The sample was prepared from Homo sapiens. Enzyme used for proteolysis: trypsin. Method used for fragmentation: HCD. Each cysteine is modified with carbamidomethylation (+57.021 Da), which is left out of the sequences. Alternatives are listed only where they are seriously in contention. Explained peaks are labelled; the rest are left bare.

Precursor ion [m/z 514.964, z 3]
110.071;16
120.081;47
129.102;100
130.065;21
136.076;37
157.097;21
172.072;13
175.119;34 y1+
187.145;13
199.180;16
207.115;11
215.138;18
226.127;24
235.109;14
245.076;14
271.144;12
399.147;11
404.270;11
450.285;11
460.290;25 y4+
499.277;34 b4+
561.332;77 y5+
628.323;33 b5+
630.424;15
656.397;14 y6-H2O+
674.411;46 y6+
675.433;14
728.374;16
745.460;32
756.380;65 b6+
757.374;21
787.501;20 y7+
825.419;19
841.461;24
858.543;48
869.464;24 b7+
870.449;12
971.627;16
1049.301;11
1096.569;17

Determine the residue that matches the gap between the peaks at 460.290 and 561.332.
The difference is 101.042, which corresponds to threonine (T), residue mass 101.048.

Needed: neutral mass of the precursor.
Mass (neutral) 1541.870 Da, computed as (m/z − 1.00728) × 3.

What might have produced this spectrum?
RVGWEQLLTTIAR, 99%

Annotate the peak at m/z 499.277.
m/z 499.277 is assigned as b4+, that is, the first 4 residues (RVGW), charge 1+.